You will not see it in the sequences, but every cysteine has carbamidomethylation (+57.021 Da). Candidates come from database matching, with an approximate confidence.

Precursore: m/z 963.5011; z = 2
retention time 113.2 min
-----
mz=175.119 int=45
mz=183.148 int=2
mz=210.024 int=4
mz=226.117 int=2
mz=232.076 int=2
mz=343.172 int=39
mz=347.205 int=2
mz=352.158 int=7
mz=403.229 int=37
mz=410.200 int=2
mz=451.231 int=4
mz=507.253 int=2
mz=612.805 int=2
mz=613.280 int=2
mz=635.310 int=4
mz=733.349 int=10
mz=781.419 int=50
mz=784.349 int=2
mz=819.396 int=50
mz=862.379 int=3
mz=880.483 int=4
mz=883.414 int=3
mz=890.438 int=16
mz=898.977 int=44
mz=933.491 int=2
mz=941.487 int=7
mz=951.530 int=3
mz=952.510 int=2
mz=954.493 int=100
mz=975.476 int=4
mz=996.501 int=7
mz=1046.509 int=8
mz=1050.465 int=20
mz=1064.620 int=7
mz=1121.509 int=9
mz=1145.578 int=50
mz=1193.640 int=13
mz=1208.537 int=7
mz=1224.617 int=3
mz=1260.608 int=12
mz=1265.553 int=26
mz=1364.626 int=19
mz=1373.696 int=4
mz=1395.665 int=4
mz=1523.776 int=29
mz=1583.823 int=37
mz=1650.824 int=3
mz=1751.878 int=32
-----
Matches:
1. EGRPIIDVALENTDLDR	0.99
Modifications: none
Formula: C81H136N24O30
Mass error: +1.2 ppm
Matched intensity: 71%
Bond coverage: 11 of 16
From protein: Fumarate hydratase class II 2 (fumC2, Q51404)
Explained peaks:
175.119 y1
403.229 y3
733.349 y6
862.379 y7
975.476 y8
1046.509 y9
1145.578 y10
1260.608 y11
1373.696 y12
1583.823 y14
898.977 y16++
343.172 b3
781.419 b7
880.483 b8
951.530 b9
1064.620 b10
1193.640 b11
1523.776 b14
1751.878 b16
954.493 precursor-H2O++

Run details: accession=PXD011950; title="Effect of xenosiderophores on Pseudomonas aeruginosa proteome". Material from Pseudomonas aeruginosa PAO1 was analysed. Cells lysed by sonication; protein precipitated with ammonium acetate in methanol, reduced, alkylated and digested with trypsin; nanoLC-MS/MS on an EASY-nLC 1000 with a Q Exactive Plus, label-free shotgun proteomics. Sample details: strain: PAO1; material: cell lysate; medium: iron-starvation medium. Digestion was done with trypsin.